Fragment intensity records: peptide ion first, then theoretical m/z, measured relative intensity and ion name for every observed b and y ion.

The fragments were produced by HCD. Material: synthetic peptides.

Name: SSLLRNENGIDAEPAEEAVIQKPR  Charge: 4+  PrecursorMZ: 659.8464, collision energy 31
175.071	5	b2
175.119	3	y1
272.172	9	y2
288.155	3	b3
321.208	2	y5(2+)
370.742	1	y6(2+)
400.267	7	y3
400.717	1	b7(2+)
406.261	2	y7(2+)
413.235	15	y11(3+)
457.738	1	b8(2+)
470.782	3	y8(2+)
486.249	8	b9(2+)
528.325	10	y4
535.304	4	y9(2+)
542.791	1	b10(2+)
557.341	2	b5
570.822	7	y10(2+)
600.304	6	b11(2+)
619.349	100	y11(2+)
635.823	1	b12(2+)
641.409	15	y5
671.383	2	b6
683.870	8	y12(2+)
700.344	1	b13(2+)
719.388	10	y13(2+)
740.478	8	y6
746.049	1	y20(3+)
776.902	36	y14(2+)
783.743	3	y21(3+)
800.426	5	b7
811.515	10	y7
821.422	4	b23(3+)
821.438	4	y22(3+)
833.444	3	y15(2+)
861.955	3	y16(2+)
914.469	5	b8
940.557	8	y8
971.490	26	b9
1069.600	6	y9
1084.575	3	b10
1140.637	3	y10
1199.601	2	b11
1237.690	10	y11
1270.639	1	b12
1399.681	1	b13

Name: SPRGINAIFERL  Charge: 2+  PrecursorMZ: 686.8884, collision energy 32
132.102	16	y1
185.092	15	b2
288.203	50	y2
341.193	28	b3
405.235	6	b8(2+)
478.769	9	b9(2+)
564.314	19	y4
594.846	51	y10(2+)
621.341	100	b11(2+)
625.342	10	b6
643.372	29	y11(2+)
677.398	22	y5
696.379	38	b7
748.435	15	y6
809.463	75	b8
862.478	43	y7
956.531	31	b9
975.562	16	y8
1032.584	87	y9
1085.574	50	b10

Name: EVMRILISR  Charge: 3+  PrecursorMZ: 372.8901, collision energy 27
175.119	42	y1
229.118	3	b2
262.151	29	y2
375.235	100	y3
379.256	26	y6(2+)
444.776	72	y7(2+)
488.319	22	y4
494.310	11	y8(2+)
601.403	5	y5
629.344	2	b5

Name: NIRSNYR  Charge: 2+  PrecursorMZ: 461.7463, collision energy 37
175.119	61	y1
228.134	12	b2
236.137	1	b4(2+)
338.182	12	y2
348.183	8	y5(2+)
384.235	14	b3
404.725	10	y6(2+)
452.225	14	y3
471.267	10	b4
539.257	100	y4
585.310	42	b5
695.358	1	y5
748.374	14	b6

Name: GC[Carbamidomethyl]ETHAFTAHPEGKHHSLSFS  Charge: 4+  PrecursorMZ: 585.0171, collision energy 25
106.050	35	y1
218.059	6	b2
253.118	15	y2
409.204	1	y11(3+)
554.248	6	b15(3+)
556.733	12	b10(2+)
561.274	2	y15(3+)
584.953	14	y16(3+)
613.302	8	y11(2+)
628.945	2	b17(3+)
630.640	2	y17(3+)
666.639	10	b18(3+)
695.650	60	b19(3+)
707.336	20	y19(3+)
744.673	100	b20(3+)
767.873	8	y14(2+)
975.399	2	b9

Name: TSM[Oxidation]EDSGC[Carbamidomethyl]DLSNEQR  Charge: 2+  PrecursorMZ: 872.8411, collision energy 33
175.119	30	y1
189.087	8	b2
303.178	42	y2
336.122	16	b3
432.220	22	y3
465.165	19	b4
546.263	40	y4
580.192	18	b5
633.295	100	y5
667.224	7	b6
724.245	5	b7
746.379	54	y6
778.801	9	y13(2+)
861.406	49	y7
1021.437	39	y8
1078.458	88	y9
1165.490	96	y10
1280.517	81	y11
1409.560	53	y12

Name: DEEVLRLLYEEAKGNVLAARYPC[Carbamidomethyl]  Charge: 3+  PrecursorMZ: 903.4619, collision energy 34
179.048	72	y1
245.077	26	b2
276.101	31	y2
374.119	24	b3
595.266	10	y4
624.830	12	y11(2+)
660.348	14	y12(2+)
666.303	24	y5
695.348	11	b11(2+)
737.340	64	y6
742.373	21	b6
823.425	19	b14(2+)
850.424	100	y7
880.447	15	b15(2+)
949.492	34	y8
968.541	39	b8
986.523	13	b17(2+)
1063.535	22	y9
1118.599	24	y19(2+)
1120.557	94	y10
1131.604	27	b9
1135.611	10	b20(2+)
1248.652	14	y11
1260.647	31	b10
1389.690	43	b11
1460.727	34	b12

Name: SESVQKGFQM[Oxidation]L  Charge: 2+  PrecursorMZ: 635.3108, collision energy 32
132.102	5	y1
217.082	100	b2
279.137	53	y2
304.114	47	b3
403.182	7	b4
407.196	10	y3
432.217	2	b8(2+)
434.223	2	y7(2+)
483.758	2	y8(2+)
496.246	8	b9(2+)
527.273	3	y9(2+)
531.241	8	b5
554.264	4	y4
569.763	7	b10(2+)
611.286	5	y5
659.336	3	b6
716.357	9	b7
739.381	34	y6
863.426	17	b8
867.439	33	y7
966.508	15	y8
991.484	20	b9
1053.540	42	y9
1138.520	3	b10

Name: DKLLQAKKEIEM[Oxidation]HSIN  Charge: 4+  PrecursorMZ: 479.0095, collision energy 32
133.061	100	y1
244.129	20	b2
246.145	4	y2
299.682	1	b5(2+)
357.213	17	b3
463.295	3	b8(2+)
470.236	3	y4
527.620	25	b13(3+)
527.816	4	b9(2+)
556.631	46	b14(3+)
557.303	29	y14(3+)
584.358	3	b10(2+)
594.326	6	b15(3+)
722.397	7	b12(2+)
790.927	4	b13(2+)
834.443	4	b14(2+)

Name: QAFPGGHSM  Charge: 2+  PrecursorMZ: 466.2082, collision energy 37
150.058	32	y1
200.103	38	b2
237.090	21	y2
293.126	45	y6(2+)
347.171	23	b3
374.149	37	y3
431.171	11	y4
488.192	39	y5
585.245	100	y6
732.313	19	y7

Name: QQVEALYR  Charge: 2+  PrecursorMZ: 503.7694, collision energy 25
175.119	10	y1
257.124	18	b2
326.177	1	y5(2+)
338.182	50	y2
356.193	5	b3
375.711	15	y6(2+)
439.740	1	y7(2+)
451.266	40	y3
485.235	1	b4
522.303	79	y4
556.273	1	b5
651.346	100	y5
750.414	76	y6
832.420	1	b7
878.473	3	y7

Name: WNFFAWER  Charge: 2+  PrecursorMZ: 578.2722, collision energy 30
175.119	18	y1
301.130	35	b2
304.162	14	y2
428.211	1	y6(2+)
448.198	8	b3
490.241	21	y3
561.278	52	y4
666.303	1	b5
708.346	68	y5
855.415	100	y6
969.458	58	y7
981.425	1	b7